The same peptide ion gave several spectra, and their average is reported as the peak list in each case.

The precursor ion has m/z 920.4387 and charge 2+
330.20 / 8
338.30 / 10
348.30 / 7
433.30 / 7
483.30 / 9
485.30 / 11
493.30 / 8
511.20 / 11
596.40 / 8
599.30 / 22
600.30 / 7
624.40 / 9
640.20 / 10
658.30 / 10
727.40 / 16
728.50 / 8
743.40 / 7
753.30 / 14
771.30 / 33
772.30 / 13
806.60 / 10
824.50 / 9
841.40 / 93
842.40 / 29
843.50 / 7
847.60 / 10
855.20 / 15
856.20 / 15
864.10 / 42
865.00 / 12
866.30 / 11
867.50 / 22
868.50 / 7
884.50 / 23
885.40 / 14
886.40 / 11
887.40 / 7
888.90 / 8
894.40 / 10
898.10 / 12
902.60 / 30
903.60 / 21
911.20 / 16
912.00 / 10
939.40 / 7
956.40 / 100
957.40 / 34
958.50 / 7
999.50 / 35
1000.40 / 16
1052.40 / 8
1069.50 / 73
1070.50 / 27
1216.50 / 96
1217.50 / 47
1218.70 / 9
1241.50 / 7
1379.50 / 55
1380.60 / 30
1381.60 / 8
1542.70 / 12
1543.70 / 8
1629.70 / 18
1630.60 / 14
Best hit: IPSYYFIDNQNFYR (confident)
Mods: none | Chemical formula: C88H118N20O24 | Protein: Uncharacterized protein C777.12c (SPCC777.12c, O74551) | Position in protein: 128-141 | Taxon: Schizosaccharomyces pombe
Assignments:
ion	m/z
y2+	338.30
a4+	433.30
y3+	485.30
a5+	596.40
y4+	599.30
y4+ 13C	600.30
b5+	624.40
y5+	727.40
y5+ 13C	728.50
a6+	743.40
b6-H2O+	753.30
b6+	771.30
b6+ 13C	772.30
y12-H2O++	806.60
y6+	841.40
y6+ 13C	842.40
y13++	864.10
b7+	884.50
b7+ 13C	885.40
y7-NH3+	939.40
y7+	956.40
y7+ 13C	957.40
b8+	999.50
b8+ 13C	1000.40
y8-NH3+	1052.40
y8+	1069.50
y8+ 13C	1070.50
y9+	1216.50
y9+ 13C	1217.50
b10+	1241.50
y10+	1379.50
y10+ 13C	1380.60
y11+	1542.70
y11+ 13C	1543.70
y12+	1629.70
y12+ 13C	1630.60

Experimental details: Source species: Schizosaccharomyces pombe. The fragmentation method was CID. The fragment scans are low resolution (about ±0.5 m/z).